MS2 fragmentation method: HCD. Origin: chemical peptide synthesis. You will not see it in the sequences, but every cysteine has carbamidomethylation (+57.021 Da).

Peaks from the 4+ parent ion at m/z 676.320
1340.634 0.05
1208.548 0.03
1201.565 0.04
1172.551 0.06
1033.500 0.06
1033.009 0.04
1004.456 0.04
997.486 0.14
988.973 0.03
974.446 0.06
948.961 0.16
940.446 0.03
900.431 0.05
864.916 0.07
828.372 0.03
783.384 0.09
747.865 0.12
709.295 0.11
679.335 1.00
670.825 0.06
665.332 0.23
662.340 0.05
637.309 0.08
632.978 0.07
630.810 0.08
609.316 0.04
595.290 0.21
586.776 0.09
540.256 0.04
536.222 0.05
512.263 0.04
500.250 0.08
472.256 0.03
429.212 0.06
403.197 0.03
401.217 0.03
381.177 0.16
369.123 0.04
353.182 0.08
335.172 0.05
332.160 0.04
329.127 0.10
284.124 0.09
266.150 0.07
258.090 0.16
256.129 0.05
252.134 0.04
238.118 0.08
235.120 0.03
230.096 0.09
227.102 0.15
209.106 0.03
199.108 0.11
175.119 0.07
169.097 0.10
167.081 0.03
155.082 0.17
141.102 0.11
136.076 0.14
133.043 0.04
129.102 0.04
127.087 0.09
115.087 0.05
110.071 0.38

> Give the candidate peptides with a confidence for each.
PGPEPCAPPAYAHPAPASLRECGSGR - almost certain

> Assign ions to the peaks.
y1+ +R at 175.119, y5+ at 536.222, y11++ at 595.290, y12++ +A at 630.810, y13++ +P at 679.335, y14++ +H at 747.865, y15++ +A at 783.384, y16++ +Y at 864.916, y17++ +A at 900.431, y18++ +P at 948.961, y18+++ at 632.978, y19++ +P at 997.486, y19+++ at 665.332, y20++ +A at 1033.009, b2+ +PG at 155.082, b3+ +P at 252.134, b4+ +E at 381.177, b7+ +PCA at 709.295, b10+ +PPA at 974.446, b12+ +YA at 1208.548, y9-NH3+ at 1004.456, y11-NH3+ at 1172.551, y11-NH3++ at 586.776, y13-NH3+ at 1340.634, y13-NH3++ at 670.825, y18-NH3++ at 940.446, y19-NH3++ at 988.973, a2+ at 127.087, a4+ at 353.182, internal AP-CO at 141.102, internal AP at 169.097, internal PE-CO at 199.108, internal PE at 227.102, internal PC-CO at 230.096, internal HP at 235.120, internal PAS-H2O at 238.118, internal PAS at 256.129, internal PC at 258.090, internal APP at 266.150, internal GPE at 284.124, internal PCA at 329.127, internal PAY at 332.160, internal PAYA at 403.197, internal PPAY at 429.212, internal PPAYA at 500.250, internal PAYAH at 540.256, internal PPAYAH at 637.309, Imm-H at 110.071, Imm-C(cam) at 133.043, Imm-Y at 136.076

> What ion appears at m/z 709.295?
It is b7+ at m/z 709.295: the first 7 residues (PGPEPCA), charge 1+.